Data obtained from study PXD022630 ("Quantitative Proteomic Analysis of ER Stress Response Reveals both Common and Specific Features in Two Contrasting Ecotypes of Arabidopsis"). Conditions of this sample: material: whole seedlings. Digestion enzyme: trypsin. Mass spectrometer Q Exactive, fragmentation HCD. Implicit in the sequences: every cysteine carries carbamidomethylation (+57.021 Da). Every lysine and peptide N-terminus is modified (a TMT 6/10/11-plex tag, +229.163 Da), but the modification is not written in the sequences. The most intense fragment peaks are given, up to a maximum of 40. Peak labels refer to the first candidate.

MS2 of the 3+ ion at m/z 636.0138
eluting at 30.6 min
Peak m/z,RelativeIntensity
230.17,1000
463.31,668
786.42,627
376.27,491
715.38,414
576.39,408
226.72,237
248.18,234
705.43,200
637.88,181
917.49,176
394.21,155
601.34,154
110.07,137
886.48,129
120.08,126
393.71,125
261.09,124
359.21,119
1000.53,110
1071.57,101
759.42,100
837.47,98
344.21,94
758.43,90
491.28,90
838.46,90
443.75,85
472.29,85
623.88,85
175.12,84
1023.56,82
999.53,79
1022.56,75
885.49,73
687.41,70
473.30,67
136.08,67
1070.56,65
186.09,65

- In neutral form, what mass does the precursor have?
  M = (m/z − 1.00728) × 3 = 1905.020 Da.

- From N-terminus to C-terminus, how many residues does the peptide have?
  Residue count: 14.

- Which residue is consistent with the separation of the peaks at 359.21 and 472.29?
  Measured gap 113.08 versus residue mass 113.08: a match to leucine or isoleucine (L/I).

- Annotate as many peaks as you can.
  - y1 +K, 376.27
- y2 +S, 463.31
- y3 +L, 576.39
- y4 +E, 705.43
- b1 +E, 359.21
- b2 +I, 472.29
- b3 +E, 601.34
- b4 +N, 715.38
- b5 +A, 786.42
- b6 +V, 885.49
- b8 +GG, 999.53
- b9 +A, 1070.56
- y4-H2O, 687.41
- y4-H2O^2+, 344.21
- a5, 758.43
- internal NA, 186.09
- internal ME, 261.09
- cleaved tag, 230.17

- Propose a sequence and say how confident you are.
  EIENAVGGAMELSK
Reliability: 0.99

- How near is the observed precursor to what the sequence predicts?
  Theoretical m/z 636.0167; mass error -4.6 ppm.